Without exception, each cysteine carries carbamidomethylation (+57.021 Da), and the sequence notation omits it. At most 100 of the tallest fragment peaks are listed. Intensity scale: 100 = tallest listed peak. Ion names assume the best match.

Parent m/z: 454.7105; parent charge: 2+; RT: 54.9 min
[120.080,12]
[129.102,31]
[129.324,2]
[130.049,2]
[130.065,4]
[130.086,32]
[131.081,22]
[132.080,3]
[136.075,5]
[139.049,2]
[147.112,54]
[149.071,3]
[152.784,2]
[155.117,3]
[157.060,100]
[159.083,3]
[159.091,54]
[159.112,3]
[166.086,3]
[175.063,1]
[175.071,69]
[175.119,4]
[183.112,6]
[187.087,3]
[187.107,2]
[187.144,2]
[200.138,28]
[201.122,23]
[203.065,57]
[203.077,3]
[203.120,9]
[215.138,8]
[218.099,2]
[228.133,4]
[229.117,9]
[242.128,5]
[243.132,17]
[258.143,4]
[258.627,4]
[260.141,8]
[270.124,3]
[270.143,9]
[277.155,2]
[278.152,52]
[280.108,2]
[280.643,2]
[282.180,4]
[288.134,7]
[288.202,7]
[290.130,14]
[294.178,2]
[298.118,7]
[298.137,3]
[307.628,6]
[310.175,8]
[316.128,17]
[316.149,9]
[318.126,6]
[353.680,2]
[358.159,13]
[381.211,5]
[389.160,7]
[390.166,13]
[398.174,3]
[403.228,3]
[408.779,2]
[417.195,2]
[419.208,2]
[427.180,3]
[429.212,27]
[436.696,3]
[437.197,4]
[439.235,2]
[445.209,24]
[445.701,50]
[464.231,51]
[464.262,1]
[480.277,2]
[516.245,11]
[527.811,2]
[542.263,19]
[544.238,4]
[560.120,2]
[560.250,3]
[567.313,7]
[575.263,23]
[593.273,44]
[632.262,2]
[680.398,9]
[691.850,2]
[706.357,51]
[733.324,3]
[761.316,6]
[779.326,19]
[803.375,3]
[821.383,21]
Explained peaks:
y1 +K	147.112
y2 +M	278.152
y3 +W	464.231
y4 +E	593.273
y5 +L	706.357
y5 2+	353.680
y6 +D	821.383
b2 +SD	203.065
b3 +L	316.149
y1-H2O	129.102
y1-NH3	130.086
y2-H2O	260.141
y4-H2O	575.263
y4-H2O 2+	288.134
y6-H2O	803.375
b3-H2O	298.137
b4-H2O	427.180
a2	175.071
prec-H2O 2+	445.701
internal DL-CO	201.122
internal LE-CO	215.138
internal DL	229.117
internal LE	243.132
internal WM-CO	290.130
internal EW-H2O	298.118
internal EW	316.128
internal WM	318.126
internal DLE	358.159
internal LEW	429.212
internal DLEW	544.238
internal LEWM	560.250
Imm-W	159.091
Candidates:
  SDLEWMK [0.99]
Mods: none; Elemental formula: C40H61N9O13S; Explained intensity: 63%; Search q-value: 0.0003; Source protein: Nebulin (Neb, A0A571BF58); Location: 4353-4359; Organism: Mus musculus; Precursor neutral mass: 907.406 Da

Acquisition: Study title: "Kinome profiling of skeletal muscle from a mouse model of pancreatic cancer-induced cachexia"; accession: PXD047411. Sample: Mus musculus. Experimental condition: strain: C57BL/6J; material: quadriceps muscle; extract: multiplexed kinase inhibitor bead enrichment. The peptides result from digestion with trypsin. Acquisition: HCD on Q Exactive HF.